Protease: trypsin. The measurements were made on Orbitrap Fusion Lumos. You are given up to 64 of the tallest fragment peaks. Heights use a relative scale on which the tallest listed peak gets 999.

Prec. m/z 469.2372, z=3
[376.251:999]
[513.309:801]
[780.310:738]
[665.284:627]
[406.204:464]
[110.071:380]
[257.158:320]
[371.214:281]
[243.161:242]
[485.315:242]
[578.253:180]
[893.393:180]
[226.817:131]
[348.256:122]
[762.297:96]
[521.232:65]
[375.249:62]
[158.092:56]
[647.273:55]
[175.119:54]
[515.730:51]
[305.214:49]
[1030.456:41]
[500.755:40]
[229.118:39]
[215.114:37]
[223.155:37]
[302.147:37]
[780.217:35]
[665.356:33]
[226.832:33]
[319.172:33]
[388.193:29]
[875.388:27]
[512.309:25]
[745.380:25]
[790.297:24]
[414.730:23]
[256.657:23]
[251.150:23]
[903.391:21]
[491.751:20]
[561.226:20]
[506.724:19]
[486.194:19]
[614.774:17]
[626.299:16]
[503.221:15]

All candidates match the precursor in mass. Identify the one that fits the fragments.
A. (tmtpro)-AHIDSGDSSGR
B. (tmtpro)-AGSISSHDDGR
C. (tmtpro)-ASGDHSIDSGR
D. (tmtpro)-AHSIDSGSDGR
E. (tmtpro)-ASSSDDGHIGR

A, which is (tmtpro)-AHIDSGDSSGR.

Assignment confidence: almost certain, 99%
Fragment annotation: 110.071 -> immonium H, 158.092 -> y1-NH3+, 175.119 -> y1+, 215.114 -> y2-NH3+, 223.155 -> HI-CO internal, 229.118 -> ID internal, 251.150 -> HI internal, 257.158 -> b2++, 302.147 -> y3-NH3+, 305.214 -> intact tag, 319.172 -> y3+, 348.256 -> a1+, 371.214 -> b4++, 376.251 -> b1+, 388.193 -> y4-H2O+, 406.204 -> y4+, 414.730 -> b5++, 485.315 -> a2+, 491.751 -> b7-H2O++, 500.755 -> b7++, 503.221 -> y5-H2O+, 506.724 -> y10-H2O++, 513.309 -> b2+, 515.730 -> y10++, 521.232 -> y5+, 561.226 -> y6-NH3+, 578.253 -> y6+, 647.273 -> y7-H2O+, 665.284 -> y7+, 762.297 -> y8-H2O+, 780.310 -> y8+, 875.388 -> y9-H2O+, 893.393 -> y9+, 1030.456 -> y10+